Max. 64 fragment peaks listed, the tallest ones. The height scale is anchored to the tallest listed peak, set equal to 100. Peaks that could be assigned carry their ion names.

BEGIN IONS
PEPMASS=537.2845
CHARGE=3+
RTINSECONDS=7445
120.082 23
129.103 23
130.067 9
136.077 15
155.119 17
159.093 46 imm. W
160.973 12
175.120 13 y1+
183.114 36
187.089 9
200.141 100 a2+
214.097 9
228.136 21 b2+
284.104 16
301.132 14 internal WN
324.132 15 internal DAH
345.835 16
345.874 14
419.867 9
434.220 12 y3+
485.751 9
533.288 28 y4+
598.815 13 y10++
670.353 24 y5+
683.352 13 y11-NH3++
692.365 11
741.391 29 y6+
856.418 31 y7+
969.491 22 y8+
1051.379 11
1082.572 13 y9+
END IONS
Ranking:
* NLWNLLDAHVVC[Carbamidomethyl]R [0.99]
Mods: carbamidomethylation on C12 | Formula: C71H112N22O19S | Monoisotopic mass: 1608.8195 Da | Cleavages seen: 10 of 12 | Neutral mass: 1608.832 Da | Order not shown by the fragments: N1-L2, V11-C12

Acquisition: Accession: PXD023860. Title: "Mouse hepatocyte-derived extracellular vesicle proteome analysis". Organism(s): Mus musculus. Sample details: strain: AML12; material: extracellular vesicles from hepatocyte conditioned medium; genotype: wild type; medium: serum-free medium; time: 48 h conditioning; extract: ultracentrifugation EV pellet. The protein sample was treated with trypsin for digestion. Source instrument: Q Exactive.